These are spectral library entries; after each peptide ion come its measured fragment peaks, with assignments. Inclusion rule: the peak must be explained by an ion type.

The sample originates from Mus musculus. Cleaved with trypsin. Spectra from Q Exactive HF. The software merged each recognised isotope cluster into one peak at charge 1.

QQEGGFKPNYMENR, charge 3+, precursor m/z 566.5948
(175.1190, 5) "y1"
(212.1029, 12) "internal PN"
(239.1137, 8) "b2-H2O"
(240.0978, 21) "b2-NH3"
(244.0927, 3) "internal EN"
(257.1244, 4) "b2"
(275.1255, 3) "y4++"
(276.1707, 4) "internal FK"
(289.1618, 11) "y2"
(375.1661, 3) "internal PNY"
(418.2045, 14) "y3"
(482.1989, 4) "b5-H2O"
(549.2449, 19) "y4"
(629.2677, 8) "b6-H2O"
(712.3113, 20) "y5"
(757.3630, 13) "b7-H2O"
(826.3524, 13) "y6"
(906.3788, 4) "y7-NH3"
(923.4036, 100) "y7"
(1051.4993, 16) "y8"
(1312.6104, 35) "y11"
(1441.6519, 29) "y12"
(1551.7026, 5) "y13-H2O"
Confidence in the match: 0.99

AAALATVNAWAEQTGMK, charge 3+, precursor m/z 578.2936
(143.0811, 27) "b2"
(147.1129, 8) "y1"
(159.0916, 67) "imm(W)"
(173.1285, 5) "internal TV-CO"
(183.1127, 10) "internal TV-H2O"
(185.1287, 8) "internal AL"
(201.1230, 18) "internal TV"
(214.1183, 47) "b3"
(335.1745, 6) "y3"
(372.1647, 5) "internal NAW"
(436.2214, 15) "y4"
(481.2796, 6) "b6-H2O"
(499.2901, 7) "b6"
(564.2824, 17) "y5"
(693.3240, 56) "y6"
(764.3604, 100) "y7"
(950.4381, 44) "y8"
Confidence in the match: 0.99